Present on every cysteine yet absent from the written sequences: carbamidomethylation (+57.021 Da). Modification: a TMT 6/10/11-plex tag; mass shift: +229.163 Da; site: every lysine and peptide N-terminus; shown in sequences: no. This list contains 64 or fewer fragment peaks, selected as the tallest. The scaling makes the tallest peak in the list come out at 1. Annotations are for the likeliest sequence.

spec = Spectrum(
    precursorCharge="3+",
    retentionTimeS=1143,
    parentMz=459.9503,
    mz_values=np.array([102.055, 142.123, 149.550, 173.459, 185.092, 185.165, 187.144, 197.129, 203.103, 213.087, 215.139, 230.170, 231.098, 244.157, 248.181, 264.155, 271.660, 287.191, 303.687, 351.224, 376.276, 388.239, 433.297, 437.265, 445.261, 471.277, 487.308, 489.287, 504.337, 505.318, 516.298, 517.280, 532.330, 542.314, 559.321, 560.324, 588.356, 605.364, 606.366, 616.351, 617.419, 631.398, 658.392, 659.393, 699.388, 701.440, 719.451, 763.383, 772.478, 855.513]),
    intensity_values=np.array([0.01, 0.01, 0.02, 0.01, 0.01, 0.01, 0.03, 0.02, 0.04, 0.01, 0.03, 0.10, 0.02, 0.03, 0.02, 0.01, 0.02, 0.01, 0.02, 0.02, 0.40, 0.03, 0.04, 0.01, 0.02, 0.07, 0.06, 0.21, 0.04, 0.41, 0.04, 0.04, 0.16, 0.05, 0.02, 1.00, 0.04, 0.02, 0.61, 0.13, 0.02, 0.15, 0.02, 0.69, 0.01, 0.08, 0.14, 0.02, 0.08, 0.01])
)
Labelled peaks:
376.28 → y1
505.32 → y2
606.37 → y3
303.69 → y3^2
719.45 → y4
287.19 → b1
388.24 → b2
489.29 → b3
560.32 → b4
659.39 → b5
772.48 → b6
487.31 → y2-H2O
244.16 → y2-H2O^2
588.36 → y3-H2O
701.44 → y4-H2O
351.22 → y4-H2O^2
471.28 → b3-H2O
542.31 → b4-H2O
855.51 → b7-H2O
532.33 → a4
631.40 → a5
185.09 → internal TT-H2O
187.14 → internal LT-CO
197.13 → internal LT-H2O
203.10 → internal TT
213.09 → internal TE-H2O
215.14 → internal LT
231.10 → internal TE
102.06 → imm E
230.17 → intact tag
Suggested sequence: GTTAVLTEK, probability 99%
Mods: only the fixed ones
Formula: C55[13C]8H110N12[15N]2O19
Theoretical neutral mass: 1376.8281 Da
Matched intensity: 89%
Backbone bonds with an ion: 8 of 8
Source protein: Proteasome subunit beta type-7 (PSMB7, Q99436)
Position in protein: 250-258
Observed mass: 1376.829 Da

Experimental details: The biological source of the sample is Homo sapiens. Conditions of this sample: material: sperm from semen; clinical group: normal. The protease used was trypsin. MS instrument: Orbitrap Fusion | fragmentation: HCD.